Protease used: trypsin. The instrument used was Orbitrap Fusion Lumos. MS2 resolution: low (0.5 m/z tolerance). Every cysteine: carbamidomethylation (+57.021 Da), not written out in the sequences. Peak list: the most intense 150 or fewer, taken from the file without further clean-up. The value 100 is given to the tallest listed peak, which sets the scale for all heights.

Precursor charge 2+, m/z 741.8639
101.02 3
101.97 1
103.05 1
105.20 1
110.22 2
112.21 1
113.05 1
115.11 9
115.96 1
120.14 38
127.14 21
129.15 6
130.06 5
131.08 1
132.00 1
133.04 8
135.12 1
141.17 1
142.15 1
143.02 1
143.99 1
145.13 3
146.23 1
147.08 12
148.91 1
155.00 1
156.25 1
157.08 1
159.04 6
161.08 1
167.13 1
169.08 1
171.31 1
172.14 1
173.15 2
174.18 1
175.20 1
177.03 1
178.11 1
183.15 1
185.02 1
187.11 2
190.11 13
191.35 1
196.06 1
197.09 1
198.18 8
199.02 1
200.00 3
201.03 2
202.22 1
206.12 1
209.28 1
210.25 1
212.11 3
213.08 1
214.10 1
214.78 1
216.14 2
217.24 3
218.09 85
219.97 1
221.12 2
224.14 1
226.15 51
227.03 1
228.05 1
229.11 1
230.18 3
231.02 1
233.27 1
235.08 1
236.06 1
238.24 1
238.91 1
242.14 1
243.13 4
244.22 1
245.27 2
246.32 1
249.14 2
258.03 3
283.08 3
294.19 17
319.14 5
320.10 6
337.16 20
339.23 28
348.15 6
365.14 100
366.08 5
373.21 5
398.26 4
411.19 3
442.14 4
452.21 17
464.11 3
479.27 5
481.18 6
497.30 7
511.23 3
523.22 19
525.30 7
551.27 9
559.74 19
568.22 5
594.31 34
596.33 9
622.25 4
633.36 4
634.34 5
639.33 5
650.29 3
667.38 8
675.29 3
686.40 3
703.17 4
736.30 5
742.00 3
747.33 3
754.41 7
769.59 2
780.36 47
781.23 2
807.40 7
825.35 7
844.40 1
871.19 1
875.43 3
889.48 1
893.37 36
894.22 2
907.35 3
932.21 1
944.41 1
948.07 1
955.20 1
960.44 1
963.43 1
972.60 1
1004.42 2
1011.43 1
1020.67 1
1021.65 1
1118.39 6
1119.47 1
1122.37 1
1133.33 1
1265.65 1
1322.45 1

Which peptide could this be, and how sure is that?
CGFPQLWAASAFK
Probability: 99%

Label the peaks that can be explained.
120.14 is imm(F), 129.15 is y1-H2O, 133.04 is a1, 147.08 is y1, 159.04 is imm(W), 190.11 is a2, 200.00 is b2-H2O, 218.09 is b2, 294.19 is y2, 337.16 is a3, 348.15 is y3-NH3, 365.14 is y3 or b3, 452.21 is y4, 511.23 is y9++, 523.22 is y5, 551.27 is y10-H2O++ or y10-NH3++, 559.74 is y10++, 594.31 is y6, 633.36 is y11++, 675.29 is a6, 703.17 is b6, 780.36 is y7, 781.23 is y7 isotope, 875.43 is y8-H2O, 893.37 is y8, 894.22 is y8 isotope, 1004.42 is y9-NH3, 1118.39 is b10, 1119.47 is b10 isotope

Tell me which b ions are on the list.
b2, b6 and b10.

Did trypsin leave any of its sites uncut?
Zero.